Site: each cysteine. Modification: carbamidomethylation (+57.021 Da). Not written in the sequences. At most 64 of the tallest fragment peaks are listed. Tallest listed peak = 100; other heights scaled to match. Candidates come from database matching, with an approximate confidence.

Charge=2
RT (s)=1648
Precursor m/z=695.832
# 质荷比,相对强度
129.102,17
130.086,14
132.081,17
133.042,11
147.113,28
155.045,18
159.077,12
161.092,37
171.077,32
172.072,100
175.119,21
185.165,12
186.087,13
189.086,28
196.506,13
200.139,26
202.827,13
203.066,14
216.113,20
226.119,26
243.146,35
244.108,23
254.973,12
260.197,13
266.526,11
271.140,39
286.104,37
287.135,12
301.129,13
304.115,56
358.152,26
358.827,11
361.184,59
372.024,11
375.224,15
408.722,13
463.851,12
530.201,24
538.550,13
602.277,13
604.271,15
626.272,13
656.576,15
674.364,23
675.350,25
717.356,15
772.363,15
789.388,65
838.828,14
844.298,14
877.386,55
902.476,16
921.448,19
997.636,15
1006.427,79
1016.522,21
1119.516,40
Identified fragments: y1 +K (147.113); y2 +L (260.197); y3 +N(deam) (375.224); y5 +WN (675.350); y6 +N (789.388); y7 +I (902.476); y8 +N (1016.522); b2 +TS (189.086); b3 +D (304.115); b6 +ANI (602.277); y1-H2O (129.102); y1-NH3 (130.086); y6-NH3 (772.363); b2-H2O (171.077); b3-H2O (286.104); a2 (161.092); NWNN(deam) internal (530.201)
Putative peptide: TSDANINWNN(deam)LK
Confidence: fairly confident, 95%
Modifications: deamidation on N10
Molecular formula: C59H91N17O22
Species: Bos taurus
Order not fixed by the main ion series: T1-S2, W8-N9

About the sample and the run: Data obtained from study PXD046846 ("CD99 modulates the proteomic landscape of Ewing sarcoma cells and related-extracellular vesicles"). The sample derives from Homo sapiens. The sample: strain: TC-71; material: extracellular vesicles from cell culture medium; health: Ewing sarcoma; medium: IMDM with 10% vesicle-depleted fetal bovine serum; time: 24 h conditioning; extract: RIPA lysate, tryptic digest. Proteins were digested with trypsin. The instrument was Q Exactive.